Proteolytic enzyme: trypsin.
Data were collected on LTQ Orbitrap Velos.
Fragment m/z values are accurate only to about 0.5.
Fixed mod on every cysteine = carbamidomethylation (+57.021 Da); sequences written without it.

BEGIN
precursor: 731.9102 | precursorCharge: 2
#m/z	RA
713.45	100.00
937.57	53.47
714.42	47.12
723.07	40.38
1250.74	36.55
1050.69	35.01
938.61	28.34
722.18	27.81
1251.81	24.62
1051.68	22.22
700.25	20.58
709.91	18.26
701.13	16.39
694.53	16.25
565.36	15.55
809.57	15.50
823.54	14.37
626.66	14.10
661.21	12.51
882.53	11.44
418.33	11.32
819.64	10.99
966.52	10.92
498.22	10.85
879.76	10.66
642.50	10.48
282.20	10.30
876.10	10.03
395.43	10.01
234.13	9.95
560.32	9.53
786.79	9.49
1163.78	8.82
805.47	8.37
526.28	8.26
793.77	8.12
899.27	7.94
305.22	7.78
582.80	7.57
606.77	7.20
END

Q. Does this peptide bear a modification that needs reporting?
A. None to report.

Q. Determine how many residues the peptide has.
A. It has 13 residues.

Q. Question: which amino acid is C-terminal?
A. Lysine [K].

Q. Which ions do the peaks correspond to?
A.
y2	234.13
b3-H2O	282.20
y3	305.22
b4-H2O	395.43
y4	418.33
y5	565.36
y10++	582.80
y6	694.53
prec-H2O++	723.07
y7-H2O	805.47
y7	823.54
y8	937.57
y8 isotope	938.61
y9	1050.69
y9 isotope	1051.68
y10	1163.78
y11	1250.74
y11 isotope	1251.81

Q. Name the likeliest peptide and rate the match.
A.
1) VLSILNEEFLASK, probability 0.99

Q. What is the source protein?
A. 2-oxoglutarate dehydrogenase, mitochondrial (POPTR_010G209000, B9HTM3, Populus trichocarpa), residues 551 to 563; number of other genes with the same peptide: 4.

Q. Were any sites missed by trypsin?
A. None present.

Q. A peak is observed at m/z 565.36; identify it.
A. m/z 565.36 represents y5, namely the last 5 residues (FLASK), charge 1+.

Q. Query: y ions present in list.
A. y2, y3, y4, y5, y6, y7, y8, y9, y10 and y11.